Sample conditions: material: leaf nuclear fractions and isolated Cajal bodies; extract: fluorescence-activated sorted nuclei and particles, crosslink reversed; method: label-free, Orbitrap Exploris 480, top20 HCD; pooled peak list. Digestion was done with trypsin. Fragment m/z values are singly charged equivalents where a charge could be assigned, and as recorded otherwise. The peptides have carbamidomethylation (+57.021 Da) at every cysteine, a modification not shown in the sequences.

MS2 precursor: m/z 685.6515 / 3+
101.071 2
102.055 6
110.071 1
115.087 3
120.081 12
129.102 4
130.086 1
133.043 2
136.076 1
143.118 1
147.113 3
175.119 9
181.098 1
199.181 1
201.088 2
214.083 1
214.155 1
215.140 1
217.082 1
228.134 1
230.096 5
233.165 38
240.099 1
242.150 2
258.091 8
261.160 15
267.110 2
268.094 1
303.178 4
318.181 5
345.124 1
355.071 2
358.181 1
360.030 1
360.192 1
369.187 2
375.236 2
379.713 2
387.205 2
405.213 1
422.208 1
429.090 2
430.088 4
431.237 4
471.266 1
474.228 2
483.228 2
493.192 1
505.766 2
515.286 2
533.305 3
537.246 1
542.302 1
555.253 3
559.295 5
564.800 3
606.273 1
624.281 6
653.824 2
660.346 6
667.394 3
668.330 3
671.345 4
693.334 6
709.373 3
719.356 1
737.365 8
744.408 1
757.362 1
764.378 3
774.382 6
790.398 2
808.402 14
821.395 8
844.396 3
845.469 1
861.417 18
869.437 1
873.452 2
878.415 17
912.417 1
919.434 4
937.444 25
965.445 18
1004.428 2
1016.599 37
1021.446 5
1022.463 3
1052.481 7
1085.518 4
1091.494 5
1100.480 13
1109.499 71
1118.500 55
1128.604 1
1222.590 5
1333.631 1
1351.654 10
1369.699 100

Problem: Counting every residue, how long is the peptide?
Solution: 17 residues in total.

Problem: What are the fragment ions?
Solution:
175.12	y1 +R
303.18	y2 +Q
431.24	y3 +Q
559.30	y4 +Q
660.35	y5 +T
774.38	y6 +N
861.42	y7 +S
1021.45	y8 +C
1118.50	y9 +P
267.11	b2 +EH
624.28	b5 +PM[Oxidation]L
737.37	b6 +L
369.19	b6++
808.40	b7 +A
937.44	b8 +E
757.36	y6-NH3
844.40	y7-NH3
422.21	y7-H2O++
1004.43	y8-NH3
1100.48	y9-H2O
606.27	b5-H2O
719.36	b6-H2O
744.41	b7-CH4SO
790.40	b7-H2O
919.43	b8-H2O
102.06	a1
709.37	a6
345.12	internal-PCS
358.18	internal-PM[Oxidation]L
471.27	internal-PM[Oxidation]LL
542.30	internal-PM[Oxidation]LLA
671.35	internal-PM[Oxidation]LLAE
101.07	imm(Q)
110.07	imm(H)
133.04	imm(C(cam))

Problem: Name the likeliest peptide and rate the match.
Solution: EHPM[Oxidation]LLAEPCSNTQQQR
Est. probability: 0.99

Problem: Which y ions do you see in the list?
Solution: y1, y2, y3, y4, y5, y6, y7, y8 and y9.

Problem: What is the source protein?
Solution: Actin-related protein 4-like (LOC104225162, A0A1U7W5B6, Nicotiana sylvestris), residues 76 to 92; it is shared, with other genes numbering 3.